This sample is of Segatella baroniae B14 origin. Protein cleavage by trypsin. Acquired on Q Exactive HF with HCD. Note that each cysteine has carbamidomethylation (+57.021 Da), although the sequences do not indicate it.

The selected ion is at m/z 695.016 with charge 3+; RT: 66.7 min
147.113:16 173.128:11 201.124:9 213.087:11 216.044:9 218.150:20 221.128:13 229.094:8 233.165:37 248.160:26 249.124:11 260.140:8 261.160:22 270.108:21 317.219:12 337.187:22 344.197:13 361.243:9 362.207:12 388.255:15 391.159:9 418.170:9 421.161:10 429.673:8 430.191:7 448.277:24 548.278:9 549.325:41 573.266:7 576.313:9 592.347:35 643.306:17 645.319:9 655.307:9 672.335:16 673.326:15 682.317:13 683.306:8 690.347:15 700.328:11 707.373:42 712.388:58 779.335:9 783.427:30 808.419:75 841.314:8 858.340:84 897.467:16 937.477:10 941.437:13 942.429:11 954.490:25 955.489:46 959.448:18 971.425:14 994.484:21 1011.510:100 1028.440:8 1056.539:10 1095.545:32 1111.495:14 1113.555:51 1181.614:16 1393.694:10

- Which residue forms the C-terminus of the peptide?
  K (lysine).

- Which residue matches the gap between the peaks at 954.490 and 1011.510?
  Subtraction gives 57.020, which matches the residue mass of glycine (G) (57.021).

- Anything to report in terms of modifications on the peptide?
  No, nothing to report.

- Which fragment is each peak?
  y1: 147.11
y2: 248.16
y3: 361.24
y4: 448.28
y5: 549.33
y6: 712.39
y7: 783.43
y8: 897.47
y9: 954.49
y10: 1011.51
y12: 1181.61
y14: 1393.69
b2: 261.16
b3: 362.21
b6: 690.35
b9: 959.45
y10-NH3: 994.48
b3-H2O: 344.20
b6-H2O: 672.34
b6-NH3: 673.33
b9-H2O: 941.44
b9-NH3: 942.43
a2: 233.17
TV-CO internal: 173.13
TV internal: 201.12
PD internal: 213.09
FT-CO internal: 221.13
GGN internal: 229.09
FT internal: 249.12
PDG internal: 270.11
TVDN internal: 430.19

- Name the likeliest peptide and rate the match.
  1. IFTVDNPDGLGGNAYTSITK, 0.99
Another precursor seems to contribute: KLDNGDGCLGTFTDGFAVAK, 3+, precursor 696.00. Ions: y2 218.15, y3 317.22, y4 388.26, y6 592.35, b6 643.31, b7 700.33, y7 707.37, y8 808.42, y9 955.49, y10 1056.54, y11 1113.56